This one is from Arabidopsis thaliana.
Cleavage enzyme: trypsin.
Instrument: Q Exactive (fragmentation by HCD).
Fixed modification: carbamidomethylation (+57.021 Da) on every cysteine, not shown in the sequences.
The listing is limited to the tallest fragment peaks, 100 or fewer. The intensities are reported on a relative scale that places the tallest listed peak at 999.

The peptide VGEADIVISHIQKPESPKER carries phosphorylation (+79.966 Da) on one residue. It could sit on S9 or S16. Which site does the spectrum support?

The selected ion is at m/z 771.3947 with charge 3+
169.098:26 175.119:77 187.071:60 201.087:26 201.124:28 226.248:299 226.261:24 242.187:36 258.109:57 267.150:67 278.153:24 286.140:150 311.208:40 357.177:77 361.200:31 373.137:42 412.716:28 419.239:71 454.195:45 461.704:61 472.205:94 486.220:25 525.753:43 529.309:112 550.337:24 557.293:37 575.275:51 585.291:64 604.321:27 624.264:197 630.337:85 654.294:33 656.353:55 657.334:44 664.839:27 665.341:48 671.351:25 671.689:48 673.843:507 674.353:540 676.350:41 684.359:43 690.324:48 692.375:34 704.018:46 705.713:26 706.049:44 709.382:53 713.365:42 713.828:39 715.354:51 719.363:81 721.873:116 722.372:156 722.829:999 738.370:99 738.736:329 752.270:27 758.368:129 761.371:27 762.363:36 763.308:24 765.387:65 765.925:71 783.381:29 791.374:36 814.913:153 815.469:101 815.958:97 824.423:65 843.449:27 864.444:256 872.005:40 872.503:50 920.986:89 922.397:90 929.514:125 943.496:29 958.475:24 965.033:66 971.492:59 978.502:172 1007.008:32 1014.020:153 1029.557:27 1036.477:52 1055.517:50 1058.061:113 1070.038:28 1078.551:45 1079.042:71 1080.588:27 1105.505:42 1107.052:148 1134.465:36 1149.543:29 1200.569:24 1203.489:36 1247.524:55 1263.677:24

VGEADIVISHIQKPES[Phospho]PKER, modified at S16. y7(2+) at 461.704, y8(2+) at 525.753 and y7 at 922.397 can be matched with the modification on S16, but not with it on S9.

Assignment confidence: near certain
Fragment assignments:
175.119	y1
529.309	y4
922.397	y7
461.704	y7(2+)
525.753	y8(2+)
758.368	y12(2+)
814.913	y13(2+)
864.444	y14(2+)
920.986	y15(2+)
978.502	y16(2+)
1014.020	y17(2+)
676.350	y17(3+)
1078.551	y18(2+)
719.363	y18(3+)
1107.052	y19(2+)
738.370	y19(3+)
286.140	b3
357.177	b4
472.205	b5
585.291	b6
684.359	b7
824.423	y7-H3PO4
412.716	y7-H3PO4(2+)
1080.588	y9-H3PO4
709.382	y12-H3PO4(2+)
765.925	y13-H3PO4(2+)
872.005	y15-H3PO4(2+)
929.514	y16-H3PO4(2+)
965.033	y17-H3PO4(2+)
1029.557	y18-H3PO4(2+)
1070.038	y18-NH3(2+)
1058.061	y19-H3PO4(2+)
454.195	b5-H2O
843.449	b16-H3PO4(2+)
557.293	a6
738.736	parent-H3PO4(3+)
765.387	parent-H2O(3+)
258.109	internal GEA
373.137	internal GEAD
872.503	y15-H3PO4(2+)+i